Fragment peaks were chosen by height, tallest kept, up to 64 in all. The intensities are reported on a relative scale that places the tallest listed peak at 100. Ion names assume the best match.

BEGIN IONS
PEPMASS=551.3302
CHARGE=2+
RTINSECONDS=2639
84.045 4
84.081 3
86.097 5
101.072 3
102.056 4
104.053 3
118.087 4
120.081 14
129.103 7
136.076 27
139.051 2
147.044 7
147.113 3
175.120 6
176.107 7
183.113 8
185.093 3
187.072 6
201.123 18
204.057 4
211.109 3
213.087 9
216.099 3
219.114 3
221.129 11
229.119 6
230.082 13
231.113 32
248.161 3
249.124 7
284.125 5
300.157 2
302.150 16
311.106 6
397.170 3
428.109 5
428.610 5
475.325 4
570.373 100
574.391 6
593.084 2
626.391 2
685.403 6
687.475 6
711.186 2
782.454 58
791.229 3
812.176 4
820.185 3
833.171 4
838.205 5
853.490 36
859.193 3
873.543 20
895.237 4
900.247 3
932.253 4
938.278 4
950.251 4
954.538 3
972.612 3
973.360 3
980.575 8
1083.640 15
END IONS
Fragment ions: Imm-E-H2O 84.045, Imm-K-NH3 84.081, Imm-L/I 86.097, a1 102.056, y1-H2O 129.103, y1 147.113, a2 201.123, b2-H2O 211.109, b2 229.119, y2 248.161, b4-H2O 397.170, y4 475.325, y5 574.391, y6 687.475, y8 873.543, y9 972.612
Proposed peptide: EVGELVKVTK
How sure: 90%
Chemical formula: C49H88N12O16; Theoretical neutral mass: 1100.6441 Da; Precursor mass error: +1.6 ppm; Cleavages seen: 7 of 9; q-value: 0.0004; Protein match: Adapter molecule crk (CRK, P46108); Protein positions: 259-268; Taxon: Homo sapiens; Residues whose order the peaks leave open: G3-E4, K7-V8
Probably mixed in: FTAPDPGLKR (2+), giving y1 175.120, b2 249.124, y5 570.373, y6 685.403, y7 782.454, y8 853.490, y9 954.538

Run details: The material is from Homo sapiens. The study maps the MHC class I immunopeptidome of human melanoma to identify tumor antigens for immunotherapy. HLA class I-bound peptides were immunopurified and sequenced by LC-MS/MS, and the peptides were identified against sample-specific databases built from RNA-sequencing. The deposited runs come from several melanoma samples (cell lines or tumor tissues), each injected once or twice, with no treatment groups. Conditions of this sample: extract: MHC class I immunoprecipitated peptides. Protease digestion: not performed. Instrument = orbitrap.